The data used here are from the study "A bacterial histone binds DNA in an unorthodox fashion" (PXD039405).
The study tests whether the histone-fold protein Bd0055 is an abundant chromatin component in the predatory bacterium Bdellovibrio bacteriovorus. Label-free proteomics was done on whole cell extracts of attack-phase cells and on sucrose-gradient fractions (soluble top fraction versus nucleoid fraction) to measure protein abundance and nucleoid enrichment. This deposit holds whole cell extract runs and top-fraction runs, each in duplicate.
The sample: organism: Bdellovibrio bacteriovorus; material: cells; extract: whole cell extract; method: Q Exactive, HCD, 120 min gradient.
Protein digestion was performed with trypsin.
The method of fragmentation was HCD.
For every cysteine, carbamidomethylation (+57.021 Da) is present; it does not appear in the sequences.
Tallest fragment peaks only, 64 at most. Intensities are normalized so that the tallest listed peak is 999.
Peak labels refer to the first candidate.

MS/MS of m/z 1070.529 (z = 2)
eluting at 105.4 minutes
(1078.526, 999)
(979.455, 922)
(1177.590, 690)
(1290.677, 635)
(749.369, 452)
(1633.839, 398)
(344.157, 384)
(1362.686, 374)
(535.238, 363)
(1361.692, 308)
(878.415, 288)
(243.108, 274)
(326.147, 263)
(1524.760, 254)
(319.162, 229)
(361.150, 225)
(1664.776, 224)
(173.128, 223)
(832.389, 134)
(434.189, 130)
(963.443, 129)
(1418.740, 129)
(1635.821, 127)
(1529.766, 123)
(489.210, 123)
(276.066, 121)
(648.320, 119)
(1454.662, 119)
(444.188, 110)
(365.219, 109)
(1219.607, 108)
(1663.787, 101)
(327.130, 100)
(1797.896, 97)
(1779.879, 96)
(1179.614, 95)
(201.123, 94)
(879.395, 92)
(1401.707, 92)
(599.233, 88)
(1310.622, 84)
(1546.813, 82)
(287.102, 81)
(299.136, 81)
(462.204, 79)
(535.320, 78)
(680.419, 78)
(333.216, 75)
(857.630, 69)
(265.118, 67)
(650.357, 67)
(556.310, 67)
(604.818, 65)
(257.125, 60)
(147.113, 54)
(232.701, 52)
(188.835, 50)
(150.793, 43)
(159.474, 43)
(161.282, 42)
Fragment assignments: y1 (147.113); y3 (319.162); y4 (434.189); y5 (535.238); y6 (648.320); y7 (749.369); y8 (878.415); y9 (979.455); y10 (1078.526); y11 (1177.590); y12 (1290.677); y13 (1418.740); y14 (1546.813); y15 (1633.839); b3 (243.108); b4 (344.157); b9 (963.443); y13-NH3 (1401.707); y14-NH3 (1529.766); y16-NH3 (1779.879); b4-H2O (326.147); b4-NH3 (327.130); b5-H2O (489.210); internal-VT-CO (173.128); internal-VT (201.123); internal-QQ (257.125); internal-TY (265.118)
Ranked matches: {"GGQTYSQQLVVTETLTDGDK": "99%"}
Molecular formula: C90H146N24O36 | Backbone bonds with an ion: 16 of 19 | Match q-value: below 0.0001 | Taxon: Bdellovibrio bacteriovorus | Observed mass: 2139.043 Da